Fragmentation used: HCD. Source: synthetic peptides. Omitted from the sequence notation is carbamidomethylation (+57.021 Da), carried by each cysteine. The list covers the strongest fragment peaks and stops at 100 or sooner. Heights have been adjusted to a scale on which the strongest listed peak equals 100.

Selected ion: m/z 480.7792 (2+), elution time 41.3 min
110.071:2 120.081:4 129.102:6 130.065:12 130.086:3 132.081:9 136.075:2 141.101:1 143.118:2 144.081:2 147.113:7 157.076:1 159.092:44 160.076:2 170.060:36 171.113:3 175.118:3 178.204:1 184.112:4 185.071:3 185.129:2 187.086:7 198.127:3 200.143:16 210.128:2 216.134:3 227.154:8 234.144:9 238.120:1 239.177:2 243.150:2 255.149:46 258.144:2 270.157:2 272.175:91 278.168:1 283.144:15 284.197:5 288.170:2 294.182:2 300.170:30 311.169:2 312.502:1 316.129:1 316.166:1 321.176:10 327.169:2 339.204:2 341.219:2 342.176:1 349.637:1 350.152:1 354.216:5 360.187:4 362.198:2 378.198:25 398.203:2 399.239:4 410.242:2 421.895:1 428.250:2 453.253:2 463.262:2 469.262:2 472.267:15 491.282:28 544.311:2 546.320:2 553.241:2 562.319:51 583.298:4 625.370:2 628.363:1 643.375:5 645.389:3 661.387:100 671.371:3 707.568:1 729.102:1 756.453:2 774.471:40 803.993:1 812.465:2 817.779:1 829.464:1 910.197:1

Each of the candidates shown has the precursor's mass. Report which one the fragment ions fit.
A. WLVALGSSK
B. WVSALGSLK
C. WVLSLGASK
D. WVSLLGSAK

Candidate A, WLVALGSSK. Per candidate, the matched b and y ions number 10 for A, 2 for B, 6 for C and 3 for D.

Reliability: firm
Peak identities:
| m/z | ion |
|---|---|
| 147.113 | y1 |
| 234.144 | y2 |
| 321.176 | y3 |
| 378.198 | y4 |
| 491.282 | y5 |
| 562.319 | y6 |
| 661.387 | y7 |
| 774.471 | y8 |
| 300.170 | b2 |
| 399.239 | b3 |
| 129.102 | y1-H2O |
| 130.086 | y1-NH3 |
| 216.134 | y2-H2O |
| 360.187 | y4-H2O |
| 544.311 | y6-H2O |
| 643.375 | y7-H2O |
| 272.175 | a2 |
| 472.267 | p-NH3++ |
| 143.118 | internal VA-CO |
| 171.113 | internal VA |
| 185.129 | internal AL |
| 258.144 | internal LGS |
| 284.197 | internal LVA |
| 341.219 | internal VALG |
| 159.092 | W immonium |